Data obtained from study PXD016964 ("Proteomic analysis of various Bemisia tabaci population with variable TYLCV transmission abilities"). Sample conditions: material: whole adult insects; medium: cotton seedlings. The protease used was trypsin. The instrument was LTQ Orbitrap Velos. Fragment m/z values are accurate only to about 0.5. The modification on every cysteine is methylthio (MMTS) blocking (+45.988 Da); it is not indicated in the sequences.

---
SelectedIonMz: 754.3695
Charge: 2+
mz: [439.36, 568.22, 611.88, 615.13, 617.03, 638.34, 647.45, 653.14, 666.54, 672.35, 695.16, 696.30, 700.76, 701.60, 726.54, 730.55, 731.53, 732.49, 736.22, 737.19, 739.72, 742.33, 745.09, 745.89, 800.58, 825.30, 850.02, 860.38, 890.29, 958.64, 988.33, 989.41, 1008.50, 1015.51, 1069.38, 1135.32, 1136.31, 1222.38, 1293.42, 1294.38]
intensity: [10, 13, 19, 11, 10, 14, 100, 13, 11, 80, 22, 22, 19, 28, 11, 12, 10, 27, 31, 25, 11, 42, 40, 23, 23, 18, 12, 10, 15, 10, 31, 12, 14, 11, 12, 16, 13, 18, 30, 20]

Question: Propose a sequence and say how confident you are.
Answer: TIASFYEKEYEK
Confidence in the match: 99%
Lower-ranked matches: nothing close

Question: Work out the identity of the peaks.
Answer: 647.45 = y10++; 672.35 = b11-H2O++; 745.09 = parent-H2O++; 988.33 = y7+; 1293.42 = y10+; 1294.38 = y10+ iso1; 611.88 = y9++; 825.30 = y6+; 1222.38 = y9+; 1135.32 = y8+; 568.22 = y4+; 1136.31 = y8+ iso1; 989.41 = y7+ iso1; 1069.38 = b9+

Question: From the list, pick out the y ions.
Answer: y4, y6, y7, y8, y9 and y10.

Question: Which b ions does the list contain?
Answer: b9.

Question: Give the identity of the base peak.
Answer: The m/z 647.45 peak is y10++, meaning the last 10 residues (ASFYEKEYEK), charge 2+.